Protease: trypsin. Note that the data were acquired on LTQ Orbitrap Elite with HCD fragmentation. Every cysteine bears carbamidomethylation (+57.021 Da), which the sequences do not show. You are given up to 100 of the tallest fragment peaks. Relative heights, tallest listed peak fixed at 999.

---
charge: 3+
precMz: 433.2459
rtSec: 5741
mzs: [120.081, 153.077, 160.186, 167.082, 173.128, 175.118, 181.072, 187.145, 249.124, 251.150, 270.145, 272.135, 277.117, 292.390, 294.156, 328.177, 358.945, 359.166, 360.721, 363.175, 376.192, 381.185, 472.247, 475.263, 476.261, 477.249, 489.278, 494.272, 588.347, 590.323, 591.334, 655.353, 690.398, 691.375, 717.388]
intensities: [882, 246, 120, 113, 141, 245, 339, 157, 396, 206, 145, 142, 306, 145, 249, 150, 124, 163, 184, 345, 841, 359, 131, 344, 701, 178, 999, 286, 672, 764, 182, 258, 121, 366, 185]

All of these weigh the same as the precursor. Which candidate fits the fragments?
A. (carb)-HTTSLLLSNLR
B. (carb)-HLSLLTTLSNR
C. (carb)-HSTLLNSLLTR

B

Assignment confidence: 85%
Ions assigned: {"153.077": "a1", "175.118": "y1", "181.072": "b1", "272.135": "y2-NH3", "294.156": "b2", "359.166": "y3-NH3", "363.175": "b3-H2O", "376.192": "y3", "381.185": "b3", "472.247": "y4-NH3", "476.261": "b4-H2O", "489.278": "y4", "494.272": "b4", "590.323": "y5", "690.398": "b6-H2O", "691.375": "y6"}